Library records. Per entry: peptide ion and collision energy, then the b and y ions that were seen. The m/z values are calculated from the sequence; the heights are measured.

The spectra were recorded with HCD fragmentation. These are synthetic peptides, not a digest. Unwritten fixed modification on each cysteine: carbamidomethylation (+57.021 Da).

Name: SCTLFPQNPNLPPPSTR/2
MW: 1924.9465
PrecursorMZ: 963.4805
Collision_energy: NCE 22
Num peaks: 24
175.119 2 y1+
248.070 1 b2+
276.167 2 y2+
349.118 4 b3+
460.251 2 y4+
462.202 12 b4+
557.304 9 y5+
609.270 32 b5+
654.357 100 y6+
659.349 24 y12++
732.883 14 y13++
767.441 3 y7+
789.425 3 y14++
834.381 3 b7+
839.949 4 y15++
948.424 15 b8+
978.537 27 y9+
1092.580 6 y10+
1159.520 2 b10+
1220.638 2 y11+
1272.604 45 b11+
1317.691 69 y12+
1369.657 3 b12+
1464.759 6 y13+

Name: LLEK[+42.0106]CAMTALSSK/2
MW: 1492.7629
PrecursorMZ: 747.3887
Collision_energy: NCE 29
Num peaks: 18
147.113 6 y1+
227.175 26 b2+
234.145 6 y2+
321.177 29 y3+
356.218 4 b3+
434.261 16 y4+
505.298 6 y5+
526.324 14 b4+
569.783 21 y10++
606.346 23 y6+
634.305 16 y11++
686.354 4 b5+
690.847 17 y12++
737.386 23 y7+
808.423 37 y8+
968.454 100 y9+
1138.559 34 y10+
1267.602 40 y11+

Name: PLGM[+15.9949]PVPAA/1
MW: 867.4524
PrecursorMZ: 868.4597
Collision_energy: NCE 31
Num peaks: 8
211.144 7 b2+
258.145 56 y3+
268.166 33 b3+
415.201 100 b4+
454.266 14 y5+
512.254 27 b5+
611.322 74 b6+
779.412 7 b8+

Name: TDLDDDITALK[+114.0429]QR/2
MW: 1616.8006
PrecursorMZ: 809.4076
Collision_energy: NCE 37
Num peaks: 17
175.119 23 y1+
217.082 45 b2+
303.178 13 y2+
330.166 9 b3+
445.193 10 b4+
545.315 26 y3+
560.220 6 b5+
658.399 27 y4+
675.247 5 b6+
729.437 43 y5+
788.331 1 b7+
830.484 100 y6+
943.568 38 y7+
1058.595 26 y8+
1173.622 24 y9+
1288.649 27 y10+
1401.733 4 y11+

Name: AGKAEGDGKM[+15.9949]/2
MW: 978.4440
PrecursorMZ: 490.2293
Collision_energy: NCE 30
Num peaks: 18
129.066 7 b2+
166.053 100 y1+
257.161 34 b3+
294.148 8 y2+
328.198 59 b4+
351.170 37 y3+
407.706 8 b9++
426.200 57 y8++
454.711 48 y9++
457.241 37 b5+
466.197 11 y4+
514.262 7 b6+
523.218 47 y5+
629.289 30 b7+
652.261 40 y6+
686.310 15 b8+
723.298 84 y7+
814.405 39 b9+

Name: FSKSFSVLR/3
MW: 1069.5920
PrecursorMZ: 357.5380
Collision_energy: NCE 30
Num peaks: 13
175.119 53 y1+
235.108 6 b2+
288.203 83 y2+
363.203 4 b3+
387.271 47 y3+
418.753 7 y7++
450.235 12 b4+
462.269 5 y8++
474.303 65 y4+
597.303 2 b5+
621.372 25 y5+
684.335 3 b6+
708.404 100 y6+

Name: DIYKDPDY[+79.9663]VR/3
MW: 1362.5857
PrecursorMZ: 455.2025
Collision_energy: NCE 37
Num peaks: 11
175.119 14 y1+
229.118 3 b2+
274.187 5 y2+
365.152 8 y5++
486.713 5 y7++
517.217 24 y3+
632.244 13 y4+
635.304 1 b5+
729.297 100 y5+
844.324 20 y6+
972.419 2 y7+

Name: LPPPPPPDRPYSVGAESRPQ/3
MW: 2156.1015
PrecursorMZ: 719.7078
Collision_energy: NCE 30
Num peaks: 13
211.144 27 b2+
244.129 3 y2+
308.197 5 b3+
405.250 2 b4+
487.262 8 y4+
673.844 7 y12++
744.363 2 y7+
779.884 6 y14++
828.410 17 y15++
876.937 40 y16++
925.463 50 y17++
973.990 100 y18++
1190.580 1 y11+

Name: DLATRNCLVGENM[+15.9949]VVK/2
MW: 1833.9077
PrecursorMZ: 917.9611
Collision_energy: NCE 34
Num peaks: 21
147.113 40 y1+
229.118 13 b2+
246.181 38 y2+
300.155 8 b3+
345.250 11 y3+
472.735 10 b8++
522.269 10 b9++
550.779 7 b10++
557.304 15 b5+
672.322 13 b12++
745.840 23 b13++
768.387 7 y13++
792.392 10 y7+
831.378 13 b7+
944.462 50 b8+
1043.530 100 b9+
1100.552 18 b10+
1229.594 41 b11+
1343.637 22 b12+
1490.673 11 b13+
1589.741 8 b14+

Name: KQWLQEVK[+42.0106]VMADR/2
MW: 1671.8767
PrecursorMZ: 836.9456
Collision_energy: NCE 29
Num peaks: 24
175.119 22 y1+
257.161 15 b2+
290.146 3 y2+
361.183 12 y3+
443.240 17 b3+
492.223 24 y4+
556.324 20 b4+
591.292 14 y5+
684.383 5 b5+
708.869 3 y11++
761.397 26 y6+
772.898 22 y12++
813.425 5 b6+
860.466 33 y7+
912.494 5 b7+
989.508 49 y8+
1082.599 9 b8+
1117.567 72 y9+
1181.668 12 b9+
1230.651 52 y10+
1312.708 4 b10+
1416.730 100 y11+
1498.772 4 b12+
1544.789 17 y12+

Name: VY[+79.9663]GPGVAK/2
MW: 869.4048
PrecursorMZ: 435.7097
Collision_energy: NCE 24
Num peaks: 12
147.113 19 y1+
218.150 24 y2+
317.218 2 y3+
343.105 49 b2+
374.240 3 y4+
400.127 8 b3+
471.293 11 y5+
528.314 92 y6+
554.201 14 b5+
653.269 21 b6+
724.307 8 b7+
771.344 100 y7+

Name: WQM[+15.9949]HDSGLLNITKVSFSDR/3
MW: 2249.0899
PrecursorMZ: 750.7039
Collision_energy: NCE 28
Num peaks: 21
175.119 60 y1+
315.145 40 b2+
419.725 10 y7++
470.248 30 y8++
524.246 10 y4+
583.812 30 y10++
599.769 60 b10++
611.278 80 y5+
640.354 10 y11++
656.311 20 b11++
710.347 100 y6+
768.923 30 y14++
820.417 30 b14++
826.436 30 y15++
838.442 50 y7+
894.966 70 y16++
939.489 70 y8+
968.483 60 y17++
971.404 10 b8+
1084.488 20 b9+
1198.531 20 b10+

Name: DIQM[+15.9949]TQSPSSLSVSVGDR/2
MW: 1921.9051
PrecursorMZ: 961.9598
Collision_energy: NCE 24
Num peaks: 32
175.119 6 y1+
229.118 5 b2+
290.146 3 y2+
347.167 36 y3+
357.177 15 b3+
446.236 10 y4+
504.212 23 b4+
533.268 54 y5+
605.260 15 b5+
632.336 12 y6+
710.357 1 y14++
719.368 34 y7+
733.319 13 b6+
783.875 9 y15++
820.351 36 b7+
832.452 10 y8+
847.904 27 y16++
904.446 2 y17++
919.484 8 y9+
1004.435 2 b9+
1006.516 4 y10+
1091.467 3 b10+
1103.569 100 y11+
1190.601 68 y12+
1204.551 9 b11+
1291.583 4 b12+
1318.660 22 y13+
1390.652 5 b13+
1419.707 25 y14+
1477.684 2 b14+
1566.743 10 y15+
1576.752 2 b15+